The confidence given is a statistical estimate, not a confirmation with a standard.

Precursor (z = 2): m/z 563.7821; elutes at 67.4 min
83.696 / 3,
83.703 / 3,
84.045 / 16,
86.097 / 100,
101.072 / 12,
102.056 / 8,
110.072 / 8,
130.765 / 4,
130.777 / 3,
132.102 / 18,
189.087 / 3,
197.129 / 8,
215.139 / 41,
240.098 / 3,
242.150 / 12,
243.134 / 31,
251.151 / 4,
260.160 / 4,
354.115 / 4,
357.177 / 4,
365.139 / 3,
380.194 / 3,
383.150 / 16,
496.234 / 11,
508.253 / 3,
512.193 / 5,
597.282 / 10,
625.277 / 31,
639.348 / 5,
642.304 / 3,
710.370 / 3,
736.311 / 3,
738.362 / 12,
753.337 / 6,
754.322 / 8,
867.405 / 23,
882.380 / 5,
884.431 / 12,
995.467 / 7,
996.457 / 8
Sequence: LENMHIEQL, probability 0.99
Elemental formula: C48H79N13O16S
Mass error: +0.7 ppm
Observed mass: 1125.550 Da
Marked peaks: 84.045 E-H2O immonium, 86.097 L/I immonium, 101.072 Q immonium, 102.056 E immonium, 110.072 H immonium, 132.102 y1, 215.139 a2, 242.150 y2-H2O, 243.134 b2, 251.151 HI internal, 260.160 y2, 357.177 b3, 380.194 HIE internal, 383.150 NMH internal, 496.234 NMHI internal, 508.253 HIEQ internal, 512.193 ENMH internal, 597.282 a5, 625.277 b5, 639.348 y5, 710.370 a6, 738.362 b6, 867.405 b7, 884.431 y7, 995.467 b8, 996.457 y8-NH3

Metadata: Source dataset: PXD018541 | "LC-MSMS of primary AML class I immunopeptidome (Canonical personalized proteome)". The sample was taken from Homo sapiens. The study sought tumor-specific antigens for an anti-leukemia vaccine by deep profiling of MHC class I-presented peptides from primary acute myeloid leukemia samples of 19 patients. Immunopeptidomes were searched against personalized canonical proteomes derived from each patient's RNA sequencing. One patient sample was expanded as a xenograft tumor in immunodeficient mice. Sample details: material: leukemic blasts; clinical group: acute myeloid leukemia; extract: MHC class I peptides. No protease step here; the peptides were measured undigested. Instrument: Q Exactive HF.